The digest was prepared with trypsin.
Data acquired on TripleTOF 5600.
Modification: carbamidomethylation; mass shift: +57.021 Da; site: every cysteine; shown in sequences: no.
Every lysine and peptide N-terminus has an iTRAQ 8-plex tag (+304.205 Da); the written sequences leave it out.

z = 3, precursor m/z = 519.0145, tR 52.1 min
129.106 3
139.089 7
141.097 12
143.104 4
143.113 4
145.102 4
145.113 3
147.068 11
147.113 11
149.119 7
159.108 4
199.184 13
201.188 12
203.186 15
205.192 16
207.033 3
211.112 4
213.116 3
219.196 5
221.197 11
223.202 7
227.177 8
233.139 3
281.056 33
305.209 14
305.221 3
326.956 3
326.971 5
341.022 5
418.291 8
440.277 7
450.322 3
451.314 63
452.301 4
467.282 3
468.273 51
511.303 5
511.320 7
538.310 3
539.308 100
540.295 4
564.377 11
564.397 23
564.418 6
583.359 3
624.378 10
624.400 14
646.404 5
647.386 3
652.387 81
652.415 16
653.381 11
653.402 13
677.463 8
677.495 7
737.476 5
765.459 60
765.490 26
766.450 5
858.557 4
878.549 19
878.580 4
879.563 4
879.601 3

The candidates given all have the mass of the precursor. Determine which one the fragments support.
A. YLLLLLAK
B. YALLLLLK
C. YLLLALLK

YALLLLLK, candidate B.

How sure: secure
Identified fragments: 539.308: b2, 652.387: b3, 451.314: y1, 468.273: b1, 765.490: b4, 564.397: y2, 305.209: intact tag, 624.400: a3, 440.277: a1, 677.495: y3, 511.320: a2, 737.476: a4, 878.580: b5